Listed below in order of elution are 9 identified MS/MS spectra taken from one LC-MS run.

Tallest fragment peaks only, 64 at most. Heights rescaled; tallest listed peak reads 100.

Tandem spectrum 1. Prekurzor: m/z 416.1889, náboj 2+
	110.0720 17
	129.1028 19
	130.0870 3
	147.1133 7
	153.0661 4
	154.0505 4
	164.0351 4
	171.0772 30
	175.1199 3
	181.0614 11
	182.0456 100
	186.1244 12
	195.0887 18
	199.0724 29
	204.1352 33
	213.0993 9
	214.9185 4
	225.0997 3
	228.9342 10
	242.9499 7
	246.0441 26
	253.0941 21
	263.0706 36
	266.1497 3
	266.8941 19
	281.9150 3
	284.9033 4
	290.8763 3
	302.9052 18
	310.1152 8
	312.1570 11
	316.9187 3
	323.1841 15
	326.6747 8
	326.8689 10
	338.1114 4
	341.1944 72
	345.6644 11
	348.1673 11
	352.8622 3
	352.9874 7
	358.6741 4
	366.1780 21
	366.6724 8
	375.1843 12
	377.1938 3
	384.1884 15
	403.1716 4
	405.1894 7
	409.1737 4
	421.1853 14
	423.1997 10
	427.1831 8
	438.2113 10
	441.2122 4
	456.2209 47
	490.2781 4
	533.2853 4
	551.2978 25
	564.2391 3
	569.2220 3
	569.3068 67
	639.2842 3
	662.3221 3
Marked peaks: {"y3": 341.1944, "y5": 569.3068, "y4": 456.2209, "b2": 263.0706, "y2": 204.1352, "b2-CH4SO": 199.0724, "y5-H2O": 551.2978, "internal LDH": 366.1780, "y1-H2O": 129.1028, "imm H": 110.0720, "precursor-CH4SO^2": 384.1884, "y3-H2O": 323.1841, "y2-H2O": 186.1244, "b3-CH4SO": 312.1570, "y4-H2O": 438.2113, "internal LDHG": 423.1997, "b4-CH4SO": 427.1831, "internal DHG": 310.1152, "y6-CH4SO^2": 326.6747, "y1": 147.1133, "y6^2": 358.6741, "y1-NH3": 130.0870, "b5-CH4SO": 564.2391}
Peptide call: DM(ox)LDHGK, probability 99%
Backbone bonds with an ion: 6 of 6
Order taken from the database: none

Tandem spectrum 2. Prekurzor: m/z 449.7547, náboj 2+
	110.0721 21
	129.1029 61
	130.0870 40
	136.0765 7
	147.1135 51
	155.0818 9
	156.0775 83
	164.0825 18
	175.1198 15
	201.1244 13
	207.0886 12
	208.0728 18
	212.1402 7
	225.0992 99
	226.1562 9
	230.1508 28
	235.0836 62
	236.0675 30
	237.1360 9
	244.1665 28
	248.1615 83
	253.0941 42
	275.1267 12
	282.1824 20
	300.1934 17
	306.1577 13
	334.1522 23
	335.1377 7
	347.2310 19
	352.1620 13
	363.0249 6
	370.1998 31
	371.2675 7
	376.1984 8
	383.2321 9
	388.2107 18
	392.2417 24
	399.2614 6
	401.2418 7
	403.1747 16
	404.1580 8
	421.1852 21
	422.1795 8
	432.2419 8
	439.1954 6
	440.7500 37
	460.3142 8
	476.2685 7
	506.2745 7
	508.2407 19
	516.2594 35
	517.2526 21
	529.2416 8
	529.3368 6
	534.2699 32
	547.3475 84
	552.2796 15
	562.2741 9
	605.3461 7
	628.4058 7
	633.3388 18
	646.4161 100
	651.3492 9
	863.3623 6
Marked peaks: {"y6": 646.4161, "a2": 225.0992, "y5": 547.3475, "y2": 248.1615, "b2-H2O": 235.0836, "y1-H2O": 129.1029, "y1": 147.1135, "b2": 253.0941, "y1-NH3": 130.0870, "precursor-H2O^2": 440.7500, "b5-H2O": 534.2699, "b2-NH3": 236.0675, "y2-H2O": 230.1508, "y7^2": 392.2417, "b3-H2O": 334.1522, "imm H": 110.0721, "b4-H2O": 421.1852, "internal VSL-H2O": 282.1824, "y3": 347.2310, "b6-H2O": 633.3388, "internal VSL": 300.1934, "b5": 552.2796, "b3": 352.1620, "internal SL": 201.1244, "b6": 651.3492, "y7-H2O^2": 383.2321, "internal HV": 237.1360, "y4": 460.3142, "internal SLVT": 401.2418, "b3-NH3": 335.1377, "y6-H2O": 628.4058, "b4": 439.1954, "internal VSLV": 399.2614, "y5-H2O": 529.3368}
Peptide call: N(deam)HVSLVTK, probability 99%
Backbone bonds with an ion: 7 of 7
Order taken from the database: none

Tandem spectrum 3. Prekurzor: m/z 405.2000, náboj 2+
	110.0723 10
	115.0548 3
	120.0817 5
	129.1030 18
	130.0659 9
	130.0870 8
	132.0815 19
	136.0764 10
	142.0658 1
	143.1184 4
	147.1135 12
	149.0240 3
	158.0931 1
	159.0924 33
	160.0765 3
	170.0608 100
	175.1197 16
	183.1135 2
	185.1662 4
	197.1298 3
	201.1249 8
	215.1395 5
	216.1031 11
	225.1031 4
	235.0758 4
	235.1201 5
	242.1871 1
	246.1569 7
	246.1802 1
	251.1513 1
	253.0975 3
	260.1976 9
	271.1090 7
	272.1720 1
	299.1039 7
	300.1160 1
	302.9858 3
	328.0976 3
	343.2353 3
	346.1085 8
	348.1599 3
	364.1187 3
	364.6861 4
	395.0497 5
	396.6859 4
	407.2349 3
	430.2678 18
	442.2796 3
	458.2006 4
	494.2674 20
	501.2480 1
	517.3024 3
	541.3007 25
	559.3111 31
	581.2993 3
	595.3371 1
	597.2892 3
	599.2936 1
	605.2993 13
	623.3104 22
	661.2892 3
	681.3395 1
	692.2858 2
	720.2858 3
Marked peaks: {"imm W": 159.0924, "y5-CH4SO": 559.3111, "y5": 623.3104, "y4": 494.2674, "y4-CH4SO": 430.2678, "y1-H2O": 129.1030, "y5-H2O": 605.2993, "y1": 147.1135, "y2": 260.1976, "y1-NH3": 130.0870, "internal ESM(ox)-H2O": 346.1085, "precursor-NH3^2": 396.6859, "internal ESM(ox)": 364.1187, "y3-CH4SO": 343.2353, "internal SM(ox)L": 348.1599, "y3": 407.2349, "y2-H2O": 242.1871}
Peptide call: WESM(ox)LK, probability 99%
Backbone bonds with an ion: 5 of 5
Order taken from the database: none

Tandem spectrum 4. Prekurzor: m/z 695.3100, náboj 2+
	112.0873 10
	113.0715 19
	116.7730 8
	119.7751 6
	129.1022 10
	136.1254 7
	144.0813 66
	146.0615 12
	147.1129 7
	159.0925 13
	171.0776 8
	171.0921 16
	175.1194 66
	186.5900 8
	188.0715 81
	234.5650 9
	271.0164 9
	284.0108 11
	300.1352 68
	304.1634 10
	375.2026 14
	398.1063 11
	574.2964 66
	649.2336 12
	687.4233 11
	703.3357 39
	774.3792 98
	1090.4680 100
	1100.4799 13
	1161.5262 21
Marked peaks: {"y11": 1090.4680, "y7": 774.3792, "b2": 300.1352, "y5": 574.2964, "y1": 175.1194, "y6": 703.3357, "y12": 1161.5262, "y3": 375.2026, "imm W": 159.0925, "y2": 304.1634, "imm R-NH3": 112.0873}
Peptide call: (ac)-WAGSGDAEAQAER, probability 99%
Backbone bonds with an ion: 8 of 12
Order taken from the database: G3-D6, A9-Q10

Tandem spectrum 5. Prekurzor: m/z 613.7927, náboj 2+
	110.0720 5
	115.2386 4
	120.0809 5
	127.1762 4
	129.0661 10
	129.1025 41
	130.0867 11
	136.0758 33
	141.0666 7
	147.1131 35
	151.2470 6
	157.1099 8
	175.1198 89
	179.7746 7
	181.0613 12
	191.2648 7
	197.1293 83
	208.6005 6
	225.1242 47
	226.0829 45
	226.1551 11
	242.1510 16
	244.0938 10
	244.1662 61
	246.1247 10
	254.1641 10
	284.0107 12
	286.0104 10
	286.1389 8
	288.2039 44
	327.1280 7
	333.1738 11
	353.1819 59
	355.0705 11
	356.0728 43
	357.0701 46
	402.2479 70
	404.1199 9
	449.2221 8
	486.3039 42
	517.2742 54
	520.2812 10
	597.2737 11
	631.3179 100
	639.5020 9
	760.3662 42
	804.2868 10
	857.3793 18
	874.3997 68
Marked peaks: {"y5": 631.3179, "y1": 175.1198, "a2": 197.1293, "y3": 402.2479, "y7": 874.3997, "b3": 353.1819, "y4": 517.2742, "b2": 225.1242, "internal NE-H2O": 226.0829, "y2": 288.2039, "y6": 760.3662, "y7-NH3": 857.3793, "internal LQ": 242.1510, "internal NE": 244.0938, "y1-H2O": 157.1099}
Peptide call: (pyro)-QLQNENDNLR, probability 99%
Backbone bonds with an ion: 8 of 9
Order taken from the database: Q1-L2

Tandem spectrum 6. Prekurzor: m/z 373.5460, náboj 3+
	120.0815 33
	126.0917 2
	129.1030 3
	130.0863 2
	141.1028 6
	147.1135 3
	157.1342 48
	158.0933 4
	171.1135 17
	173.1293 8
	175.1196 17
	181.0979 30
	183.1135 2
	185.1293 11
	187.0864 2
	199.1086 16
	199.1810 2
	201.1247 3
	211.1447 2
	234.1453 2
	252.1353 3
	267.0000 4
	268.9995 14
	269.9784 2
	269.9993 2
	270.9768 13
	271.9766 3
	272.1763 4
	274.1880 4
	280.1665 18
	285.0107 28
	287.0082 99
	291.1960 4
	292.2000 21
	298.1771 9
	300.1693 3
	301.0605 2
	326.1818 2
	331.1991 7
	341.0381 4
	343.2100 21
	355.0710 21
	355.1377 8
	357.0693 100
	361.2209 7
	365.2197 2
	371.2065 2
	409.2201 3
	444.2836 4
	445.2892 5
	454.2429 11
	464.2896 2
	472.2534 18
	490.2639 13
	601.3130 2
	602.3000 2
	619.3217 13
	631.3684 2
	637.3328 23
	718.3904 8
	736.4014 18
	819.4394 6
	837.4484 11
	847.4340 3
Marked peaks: {"a2": 157.1342, "imm F": 120.0815, "y5": 637.3328, "y3-H2O": 343.2100, "internal PTV-H2O": 280.1665, "y6": 736.4014, "y4-H2O": 472.2534, "y1": 175.1196, "y5-H2O": 619.3217, "y4": 490.2639, "b2": 185.1293, "y7": 837.4484, "internal PTV": 298.1771, "y6-H2O": 718.3904, "y3": 361.2209, "y7-H2O": 819.4394, "y2": 274.1880, "y1-NH3": 158.0933, "b4-H2O": 365.2197, "b5-H2O": 464.2896}
Peptide call: ALPTVFESVR, probability 99%
Backbone bonds with an ion: 8 of 9
Order taken from the database: A1-L2

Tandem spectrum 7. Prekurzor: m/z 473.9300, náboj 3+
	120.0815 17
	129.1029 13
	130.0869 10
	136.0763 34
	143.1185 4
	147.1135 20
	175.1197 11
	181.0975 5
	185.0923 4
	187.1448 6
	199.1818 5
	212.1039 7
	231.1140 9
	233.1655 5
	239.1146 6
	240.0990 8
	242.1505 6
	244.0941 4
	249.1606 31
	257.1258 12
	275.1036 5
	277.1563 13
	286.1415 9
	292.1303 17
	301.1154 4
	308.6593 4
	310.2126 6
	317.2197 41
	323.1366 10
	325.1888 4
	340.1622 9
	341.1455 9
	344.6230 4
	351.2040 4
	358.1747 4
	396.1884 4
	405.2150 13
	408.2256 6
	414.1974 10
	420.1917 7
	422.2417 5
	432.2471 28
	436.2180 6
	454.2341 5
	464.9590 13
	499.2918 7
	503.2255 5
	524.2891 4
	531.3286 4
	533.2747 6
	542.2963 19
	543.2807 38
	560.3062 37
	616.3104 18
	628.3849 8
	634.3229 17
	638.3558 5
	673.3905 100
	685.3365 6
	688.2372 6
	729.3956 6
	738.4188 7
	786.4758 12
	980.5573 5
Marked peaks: {"y6": 673.3905, "y3": 317.2197, "y5-NH3": 543.2807, "y5": 560.3062, "imm Y": 136.0763, "a2": 249.1606, "y4": 432.2471, "y1": 147.1135, "y5-H2O": 542.2963, "b5-H2O": 616.3104, "internal YQ": 292.1303, "b5": 634.3229, "b2": 277.1563, "y1-H2O": 129.1029, "b3": 405.2150, "internal QQ": 257.1258, "y7": 786.4758, "y1-NH3": 130.0869, "internal LQDG": 414.1974, "internal DGL": 286.1415, "internal QQT-H2O": 340.1622, "internal YQQ": 420.1917, "y9-H2O^2": 499.2918, "b4": 533.2747, "b6-H2O": 729.3956, "internal LQ": 242.1505, "internal QDG": 301.1154, "internal QD": 244.0941, "internal QQT": 358.1747}
Peptide call: LYQQTLLQDGLK, probability 90%
Backbone bonds with an ion: 9 of 11
Order taken from the database: L1-Y2, G10-L11

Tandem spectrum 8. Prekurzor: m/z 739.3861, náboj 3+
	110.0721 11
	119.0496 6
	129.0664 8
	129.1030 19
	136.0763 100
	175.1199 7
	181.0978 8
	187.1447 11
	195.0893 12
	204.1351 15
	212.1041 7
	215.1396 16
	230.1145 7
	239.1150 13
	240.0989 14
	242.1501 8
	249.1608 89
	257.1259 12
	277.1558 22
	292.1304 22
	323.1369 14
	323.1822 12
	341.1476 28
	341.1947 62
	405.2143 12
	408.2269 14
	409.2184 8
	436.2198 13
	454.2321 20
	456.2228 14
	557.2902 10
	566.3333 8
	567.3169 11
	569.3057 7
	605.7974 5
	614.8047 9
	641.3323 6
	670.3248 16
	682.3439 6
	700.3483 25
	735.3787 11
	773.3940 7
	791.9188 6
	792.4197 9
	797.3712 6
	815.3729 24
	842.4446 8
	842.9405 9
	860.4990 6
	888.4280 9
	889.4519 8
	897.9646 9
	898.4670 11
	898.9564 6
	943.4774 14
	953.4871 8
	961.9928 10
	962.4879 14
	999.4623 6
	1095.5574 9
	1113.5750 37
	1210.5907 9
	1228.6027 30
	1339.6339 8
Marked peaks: {"imm Y": 136.0763, "a2": 249.1608, "y3": 341.1947, "y10": 1113.5750, "y11": 1228.6027, "y6": 700.3483, "y7": 815.3729, "b2": 277.1558, "internal YQ": 292.1304, "y1-H2O": 129.1030, "internal TL": 215.1396, "y12-NH3^2": 670.3248, "y2": 204.1351, "y17-NH3^2 isotope": 962.4879, "y4": 456.2228, "y8": 943.4774, "internal QQ": 257.1259, "y3-H2O": 323.1822, "b3": 405.2143, "internal HG": 195.0893, "internal TL-CO": 187.1447, "imm H": 110.0721, "y13^2": 735.3787, "y16-NH3^2 isotope": 898.4670, "y17-NH3^2": 961.9928, "y10^2": 557.2902, "y10-H2O": 1095.5574, "y15^2 isotope": 842.9405, "y11^2": 614.8047, "y14^2 isotope": 792.4197, "y11-H2O": 1210.5907, "y16-NH3^2": 897.9646, "internal LQ": 242.1501, "y12-NH3": 1339.6339, "y15^2": 842.4446, "internal QT": 230.1145, "y5": 569.3057, "internal QT-H2O": 212.1041, "y14^2": 791.9188, "b7": 860.4990, "y6-H2O": 682.3439, "y7-H2O": 797.3712, "y11-H2O^2": 605.7974}
Peptide call: LYQQTLLQDGLKDMLDHGK, probability 99%
Backbone bonds with an ion: 15 of 18
Order taken from the database: L1-Y2, G10-L11, G18-K19

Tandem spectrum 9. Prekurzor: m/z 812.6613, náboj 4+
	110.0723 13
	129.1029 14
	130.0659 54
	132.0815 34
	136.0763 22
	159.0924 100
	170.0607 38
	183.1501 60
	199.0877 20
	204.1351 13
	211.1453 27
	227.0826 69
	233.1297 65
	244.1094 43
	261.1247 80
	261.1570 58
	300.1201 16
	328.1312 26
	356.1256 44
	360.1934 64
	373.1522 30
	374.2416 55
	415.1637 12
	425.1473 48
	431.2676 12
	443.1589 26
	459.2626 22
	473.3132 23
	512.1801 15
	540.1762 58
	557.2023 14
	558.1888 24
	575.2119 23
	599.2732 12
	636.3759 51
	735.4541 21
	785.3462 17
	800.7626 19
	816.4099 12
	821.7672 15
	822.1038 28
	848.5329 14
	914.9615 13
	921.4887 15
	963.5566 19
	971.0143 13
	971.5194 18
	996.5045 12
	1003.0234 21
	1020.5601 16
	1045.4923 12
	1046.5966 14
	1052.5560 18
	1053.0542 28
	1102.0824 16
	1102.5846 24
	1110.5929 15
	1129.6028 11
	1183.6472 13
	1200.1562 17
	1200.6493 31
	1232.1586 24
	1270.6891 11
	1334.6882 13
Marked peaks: {"imm W": 159.0924, "internal PYV": 360.1934, "y3": 261.1570, "y4": 374.2416, "y6": 636.3759, "b2": 244.1094, "y22-CH4SO^2 isotope": 1200.6493, "b3": 373.1522, "y19^2 isotope": 1053.0542, "y22^3 isotope": 822.1038, "y22^2": 1232.1586, "y20^2 isotope": 1102.5846, "y5": 473.3132, "b5": 575.2119, "imm Y": 136.0763, "internal PYVV": 459.2626, "y18^2": 1003.0234, "y7": 735.4541, "y9": 963.5566, "y18-CH4SO^2 isotope": 971.5194, "y19^2": 1052.5560, "y22-CH4SO^2": 1200.1562, "b7": 785.3462, "y19-CH4SO^2": 1020.5601, "internal SDP": 300.1201, "y20^2": 1102.0824, "y17^2": 921.4887, "y22^3": 821.7672, "y10": 1110.5929, "y8": 848.5329, "y10-CH4SO": 1046.5966, "b5-H2O": 557.2023, "y1-H2O": 129.1029, "y12": 1334.6882, "y11-CH4SO": 1183.6472, "imm H": 110.0723, "y18-CH4SO^2": 971.0143, "y2": 204.1351, "b26^3": 996.5045, "y12-CH4SO": 1270.6891}
Peptide call: WGESDPLPYVVYGHTVLSHM(ox)DLVYVIGGK, probability 99%
Backbone bonds with an ion: 18 of 28
Order taken from the database: W1-G2, S4-D5, P6-L7, P8-Y9, G13-L17, S18-H19, G28-K29

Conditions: Sample species: Homo sapiens. Protein cleavage by trypsin. The spectra were recorded with HCD fragmentation.